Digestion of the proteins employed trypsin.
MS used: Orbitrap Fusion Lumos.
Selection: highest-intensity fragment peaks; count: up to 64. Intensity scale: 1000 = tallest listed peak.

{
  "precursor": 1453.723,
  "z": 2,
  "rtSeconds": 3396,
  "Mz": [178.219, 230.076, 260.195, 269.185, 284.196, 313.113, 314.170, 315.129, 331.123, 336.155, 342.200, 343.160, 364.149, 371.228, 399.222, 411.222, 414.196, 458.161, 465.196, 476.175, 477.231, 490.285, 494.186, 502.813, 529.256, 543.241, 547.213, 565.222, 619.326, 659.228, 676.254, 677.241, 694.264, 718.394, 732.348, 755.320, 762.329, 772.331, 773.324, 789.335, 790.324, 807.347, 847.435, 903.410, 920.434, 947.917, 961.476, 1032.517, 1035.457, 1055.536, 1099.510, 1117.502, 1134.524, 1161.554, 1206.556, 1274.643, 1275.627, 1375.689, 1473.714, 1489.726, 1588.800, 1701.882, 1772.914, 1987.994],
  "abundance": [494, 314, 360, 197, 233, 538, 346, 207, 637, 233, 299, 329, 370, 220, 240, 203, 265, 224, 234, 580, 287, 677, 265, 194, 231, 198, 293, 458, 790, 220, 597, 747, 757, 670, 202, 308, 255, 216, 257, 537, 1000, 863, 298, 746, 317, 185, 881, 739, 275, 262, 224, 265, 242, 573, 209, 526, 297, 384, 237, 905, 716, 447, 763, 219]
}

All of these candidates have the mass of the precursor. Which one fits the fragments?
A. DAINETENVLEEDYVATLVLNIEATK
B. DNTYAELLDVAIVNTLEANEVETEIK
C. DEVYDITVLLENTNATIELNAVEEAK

The peptide is DNTYAELLDVAIVNTLEANEVETEIK (B).

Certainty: 0.99
Peak labels: 230.076 -> b2, 260.195 -> y2, 284.196 -> int. VAI, 313.113 -> b3-H2O, 314.170 -> int. AEL, 315.129 -> int. EAN, 331.123 -> b3, 336.155 -> int. TYA, 342.200 -> int. LLD, 343.160 -> int. NEV, 364.149 -> int. YAE, 371.228 -> y3-H2O, 399.222 -> int. LDVA, 414.196 -> int. ANEV, 465.196 -> int. TYAE, 476.175 -> b4-H2O, 477.231 -> int. YAEL, 490.285 -> y4, 494.186 -> b4, 547.213 -> b5-H2O, 565.222 -> b5, 619.326 -> y5, 676.254 -> b6-H2O, 677.241 -> b6-NH3, 694.264 -> b6, 718.394 -> y6, 789.335 -> b7-H2O, 790.324 -> b7-NH3, 807.347 -> b7, 847.435 -> y7, 903.410 -> b8-NH3, 920.434 -> b8, 961.476 -> y8, 1032.517 -> y9, 1035.457 -> b9, 1117.502 -> b10-NH3, 1134.524 -> b10, 1161.554 -> y10, 1274.643 -> y11, 1375.689 -> y12, 1489.726 -> y13, 1588.800 -> y14, 1701.882 -> y15, 1772.914 -> y16